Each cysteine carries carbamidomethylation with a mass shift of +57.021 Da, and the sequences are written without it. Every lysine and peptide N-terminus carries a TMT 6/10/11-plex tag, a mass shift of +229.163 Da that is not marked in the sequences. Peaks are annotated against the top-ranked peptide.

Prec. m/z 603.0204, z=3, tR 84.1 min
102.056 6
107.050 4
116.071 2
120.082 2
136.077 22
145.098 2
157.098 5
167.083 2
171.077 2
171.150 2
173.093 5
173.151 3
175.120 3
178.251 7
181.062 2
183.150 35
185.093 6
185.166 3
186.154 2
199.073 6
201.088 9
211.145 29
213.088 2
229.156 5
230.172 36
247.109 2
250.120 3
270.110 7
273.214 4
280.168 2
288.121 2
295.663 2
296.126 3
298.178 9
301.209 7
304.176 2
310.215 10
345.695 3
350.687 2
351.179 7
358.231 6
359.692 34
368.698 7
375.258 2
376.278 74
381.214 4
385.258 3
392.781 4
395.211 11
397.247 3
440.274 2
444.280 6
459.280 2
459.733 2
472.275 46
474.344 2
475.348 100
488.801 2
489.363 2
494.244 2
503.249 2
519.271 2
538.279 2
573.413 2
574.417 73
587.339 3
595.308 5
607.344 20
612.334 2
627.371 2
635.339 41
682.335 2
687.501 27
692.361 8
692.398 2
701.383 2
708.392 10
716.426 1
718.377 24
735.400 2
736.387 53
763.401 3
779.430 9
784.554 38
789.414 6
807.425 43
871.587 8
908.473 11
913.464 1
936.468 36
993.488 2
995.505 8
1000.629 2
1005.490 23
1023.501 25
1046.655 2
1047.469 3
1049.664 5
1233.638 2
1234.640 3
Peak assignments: [(376.278, "y1"), (475.348, "y2"), (574.417, "y3"), (687.501, "y4"), (784.554, "y5"), (392.781, "y5^2"), (871.587, "y6"), (1000.629, "y7"), (301.209, "b1"), (358.231, "b2"), (472.275, "b3"), (635.339, "b4"), (736.387, "b5"), (807.425, "b6"), (936.468, "b7"), (1023.501, "b8"), (1233.638, "b10"), (718.377, "b5-18"), (789.414, "b6-18"), (1005.490, "b8-18"), (273.214, "a1"), (444.280, "a3"), (607.344, "a4"), (708.392, "a5"), (779.430, "a6"), (908.473, "a7"), (995.505, "a8"), (145.098, "internal TA-28"), (157.098, "internal SP-28"), (167.083, "internal SP-18"), (173.093, "internal TA"), (183.150, "internal PL-28"), (185.093, "internal SP"), (201.088, "internal AE"), (211.145, "internal PL"), (270.110, "internal AES-18"), (280.168, "internal SPL-18"), (288.121, "internal AES"), (298.178, "internal SPL"), (310.215, "internal PLV"), (397.247, "internal SPLV"), (102.056, "Imm-E"), (136.077, "Imm-Y"), (230.172, "whole tag"), (1234.640, "b10 isotope")]
Top candidate: AGNYTAESPLVVK 99%
Formula: C76[13C]8H137N17[15N]2O24 | Monoisotopic mass: 1806.0293 Da | Precursor error: +5.6 ppm | Intensity explained: 82% | Bonds covered: 12 of 12 | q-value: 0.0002

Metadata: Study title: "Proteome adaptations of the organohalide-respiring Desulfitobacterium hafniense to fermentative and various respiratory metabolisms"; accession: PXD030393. Organism of origin: Desulfitobacterium hafniense DCB-2. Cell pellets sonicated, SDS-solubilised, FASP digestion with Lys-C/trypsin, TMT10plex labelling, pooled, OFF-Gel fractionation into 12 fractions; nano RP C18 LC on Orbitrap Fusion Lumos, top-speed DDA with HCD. Recorded for this sample: strain: DCB-2; material: cells; extract: OFF-Gel peptide fraction; fraction: 07. The digesting enzyme was trypsin. Tandem mass spectra were obtained on Orbitrap Fusion Lumos by means of HCD fragmentation.